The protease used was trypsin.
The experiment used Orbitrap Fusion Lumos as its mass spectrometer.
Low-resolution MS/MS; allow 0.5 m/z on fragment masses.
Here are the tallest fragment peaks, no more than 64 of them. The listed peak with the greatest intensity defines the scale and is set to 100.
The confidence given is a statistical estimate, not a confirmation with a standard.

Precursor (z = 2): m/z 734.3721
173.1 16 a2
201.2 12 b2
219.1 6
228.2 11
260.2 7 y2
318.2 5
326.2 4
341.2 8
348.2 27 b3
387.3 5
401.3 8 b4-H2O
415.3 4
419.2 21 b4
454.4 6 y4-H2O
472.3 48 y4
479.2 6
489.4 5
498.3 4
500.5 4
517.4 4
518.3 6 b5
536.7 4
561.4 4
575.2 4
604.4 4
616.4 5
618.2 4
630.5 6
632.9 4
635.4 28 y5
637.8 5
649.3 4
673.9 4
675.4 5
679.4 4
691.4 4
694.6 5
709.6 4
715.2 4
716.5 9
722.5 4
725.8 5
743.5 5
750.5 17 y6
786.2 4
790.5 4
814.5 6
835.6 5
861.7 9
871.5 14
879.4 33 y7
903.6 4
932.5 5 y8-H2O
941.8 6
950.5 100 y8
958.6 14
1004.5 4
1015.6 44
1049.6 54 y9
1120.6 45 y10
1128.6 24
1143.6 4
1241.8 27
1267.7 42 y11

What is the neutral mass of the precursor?
The calculation (m/z − 1.00728) × 2 returns 1466.730 Da.

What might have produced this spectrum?
- SLFAVAEDYPDLK | 0.99

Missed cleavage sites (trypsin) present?
None.

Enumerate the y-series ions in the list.
y2, y4, y5, y6, y7, y8, y9, y10 and y11.